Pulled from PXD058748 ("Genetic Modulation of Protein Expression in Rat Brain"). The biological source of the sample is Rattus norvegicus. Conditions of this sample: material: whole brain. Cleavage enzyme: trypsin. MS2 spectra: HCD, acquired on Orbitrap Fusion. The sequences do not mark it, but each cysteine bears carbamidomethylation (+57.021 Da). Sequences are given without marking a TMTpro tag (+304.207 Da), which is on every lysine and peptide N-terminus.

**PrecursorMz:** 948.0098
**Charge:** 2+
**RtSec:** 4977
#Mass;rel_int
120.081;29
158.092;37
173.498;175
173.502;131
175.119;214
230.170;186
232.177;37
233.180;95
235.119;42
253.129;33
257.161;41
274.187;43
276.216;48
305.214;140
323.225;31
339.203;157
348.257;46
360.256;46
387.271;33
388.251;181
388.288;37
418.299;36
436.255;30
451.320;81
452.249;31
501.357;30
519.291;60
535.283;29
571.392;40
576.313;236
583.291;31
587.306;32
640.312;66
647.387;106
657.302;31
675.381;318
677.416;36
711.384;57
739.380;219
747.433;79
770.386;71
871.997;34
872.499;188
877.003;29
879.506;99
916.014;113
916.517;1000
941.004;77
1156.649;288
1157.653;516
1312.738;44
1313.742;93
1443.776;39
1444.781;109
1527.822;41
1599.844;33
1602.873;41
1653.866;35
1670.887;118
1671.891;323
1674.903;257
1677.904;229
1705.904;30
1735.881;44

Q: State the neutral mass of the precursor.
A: 1894.005 Da, calculated as (m/z − 1.00728) × 2.

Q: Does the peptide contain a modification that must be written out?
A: Yes. Modification list: oxidation on M1.

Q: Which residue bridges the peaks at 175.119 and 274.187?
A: The peaks are 99.068 apart, matching valine (V) with residue mass 99.068.

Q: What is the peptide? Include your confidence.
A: M(ox)MGVPLQCSALLVR, 0.85; another sequence or form, 0.15

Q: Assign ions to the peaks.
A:
158.092  y1-17
175.119  y1
257.161  y2-17
274.187  y2
305.214  intact tag
387.271  y3
452.249  b1
519.291  b2-64
571.392  y5
576.313  b3-64
583.291  b2
640.312  b3
675.381  b4-64
711.384  a4
739.380  b4
916.014  precursor-64^2+
1156.649  y10
1312.738  y12
1443.776  y13

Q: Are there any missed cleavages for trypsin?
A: Count: 0.

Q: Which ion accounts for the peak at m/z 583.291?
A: For m/z 583.291, the assignment is b2: the first 2 residues (MM), charge 1+.

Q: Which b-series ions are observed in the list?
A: b1, b2, b3 and b4.